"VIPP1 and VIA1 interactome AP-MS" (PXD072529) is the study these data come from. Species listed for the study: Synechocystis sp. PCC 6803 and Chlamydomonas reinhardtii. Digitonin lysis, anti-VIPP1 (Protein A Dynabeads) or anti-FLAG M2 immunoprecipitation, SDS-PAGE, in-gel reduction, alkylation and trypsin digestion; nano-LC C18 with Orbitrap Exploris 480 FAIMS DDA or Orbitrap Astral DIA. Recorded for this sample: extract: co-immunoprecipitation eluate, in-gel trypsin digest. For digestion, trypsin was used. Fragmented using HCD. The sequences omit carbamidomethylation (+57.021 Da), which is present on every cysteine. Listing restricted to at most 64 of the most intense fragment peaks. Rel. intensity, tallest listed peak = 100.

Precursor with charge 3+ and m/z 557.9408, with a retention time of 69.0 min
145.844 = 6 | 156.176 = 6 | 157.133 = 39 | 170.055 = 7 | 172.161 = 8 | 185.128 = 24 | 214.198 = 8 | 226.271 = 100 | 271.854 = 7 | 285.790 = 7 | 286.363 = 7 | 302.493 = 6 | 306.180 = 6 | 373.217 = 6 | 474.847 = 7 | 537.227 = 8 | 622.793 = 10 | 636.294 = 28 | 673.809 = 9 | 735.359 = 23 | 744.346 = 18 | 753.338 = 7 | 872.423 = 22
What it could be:
* ALAATGEWHVVMACR - 90%
Modifications: only the fixed ones | Chemical formula: C72H114N22O20S2 | Calculated monoisotopic mass: 1670.8021 Da | Error: -0.9 ppm | Matched intensity: 44% | Bond coverage: 5 of 14 | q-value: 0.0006 | Measured neutral mass: 1670.801 Da
Interpreted peaks:
y(4): 537.23
y(5): 636.29
y(6): 735.36
y(7): 872.42
y(13)^2: 744.35
b(2): 185.13
a(2): 157.13